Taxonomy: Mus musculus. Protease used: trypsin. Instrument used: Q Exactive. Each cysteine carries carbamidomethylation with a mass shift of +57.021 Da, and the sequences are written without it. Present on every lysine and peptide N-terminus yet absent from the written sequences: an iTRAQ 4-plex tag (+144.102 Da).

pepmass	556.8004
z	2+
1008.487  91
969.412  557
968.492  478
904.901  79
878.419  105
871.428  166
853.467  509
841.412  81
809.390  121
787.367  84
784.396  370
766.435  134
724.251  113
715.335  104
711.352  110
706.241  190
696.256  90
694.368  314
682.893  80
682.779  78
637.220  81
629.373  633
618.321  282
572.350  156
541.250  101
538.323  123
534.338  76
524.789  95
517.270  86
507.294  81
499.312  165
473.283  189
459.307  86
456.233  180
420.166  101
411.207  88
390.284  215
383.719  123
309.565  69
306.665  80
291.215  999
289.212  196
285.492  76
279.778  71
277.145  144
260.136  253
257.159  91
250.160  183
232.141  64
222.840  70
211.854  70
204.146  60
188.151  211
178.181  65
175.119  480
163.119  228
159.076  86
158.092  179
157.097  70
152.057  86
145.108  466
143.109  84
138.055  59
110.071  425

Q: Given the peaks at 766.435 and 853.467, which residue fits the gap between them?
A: Delta = 87.032; match: serine (S) (residue mass 87.032).

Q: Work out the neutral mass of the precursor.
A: Neutral mass: 1111.586 Da; formula: (m/z − 1.00728) × 2.

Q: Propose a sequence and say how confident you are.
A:
#1 DSHGVAQVR 99%

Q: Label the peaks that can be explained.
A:
175.119 y1
473.283 y4
572.350 y5
629.373 y6
766.435 y7
383.719 y7++
853.467 y8
260.136 b1
541.250 b4
711.352 b6
158.092 y1-NH3
257.159 y2-NH3
411.207 b7-H2O++
232.141 a1
456.233 a3
110.071 imm(H)
145.108 intact tag

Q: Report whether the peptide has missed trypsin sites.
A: Missed cleavages: none.